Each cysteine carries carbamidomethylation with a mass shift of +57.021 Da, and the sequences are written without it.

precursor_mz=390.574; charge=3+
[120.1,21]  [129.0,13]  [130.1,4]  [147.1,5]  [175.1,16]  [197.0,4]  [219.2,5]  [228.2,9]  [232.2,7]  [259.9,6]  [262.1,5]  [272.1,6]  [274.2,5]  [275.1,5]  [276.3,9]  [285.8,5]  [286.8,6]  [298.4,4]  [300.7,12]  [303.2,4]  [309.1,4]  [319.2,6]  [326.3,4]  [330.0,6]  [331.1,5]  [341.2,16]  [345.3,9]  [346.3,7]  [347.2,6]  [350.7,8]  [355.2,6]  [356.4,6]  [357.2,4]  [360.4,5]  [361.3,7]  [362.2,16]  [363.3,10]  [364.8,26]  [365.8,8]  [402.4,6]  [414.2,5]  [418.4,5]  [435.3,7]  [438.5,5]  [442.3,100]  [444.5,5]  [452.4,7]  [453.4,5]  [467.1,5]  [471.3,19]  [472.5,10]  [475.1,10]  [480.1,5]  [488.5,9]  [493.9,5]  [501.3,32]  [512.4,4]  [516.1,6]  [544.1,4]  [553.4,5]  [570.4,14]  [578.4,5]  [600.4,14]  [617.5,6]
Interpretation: KVICVQPVVK (almost certain)
Elemental formula: C53H96N14O13S | Theoretical neutral mass: 1168.7002 Da | Explained intensity: 40% | Cleavages seen: 7 of 9 | Protein's organism: Ovis aries | Order not fixed by the main ion series: K1-V2
Explained peaks:
- 147.1: y1
- 228.2: b2
- 285.8: y5^2
- 300.7: b5^2
- 341.2: b3
- 345.3: y3
- 364.8: b6^2
- 442.3: y4
- 501.3: b4
- 570.4: y5
- 600.4: b5

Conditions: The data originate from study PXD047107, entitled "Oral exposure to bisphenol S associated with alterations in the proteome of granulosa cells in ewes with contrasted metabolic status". The biological source of the sample is Ovis aries. Conditions of this sample: strain: Ile-de-France; material: granulosa cells from preovulatory follicles; fraction: gel band 1. Digested with trypsin. Run on LTQ Orbitrap Velos. Expect fragment mass errors of up to 0.5 m/z.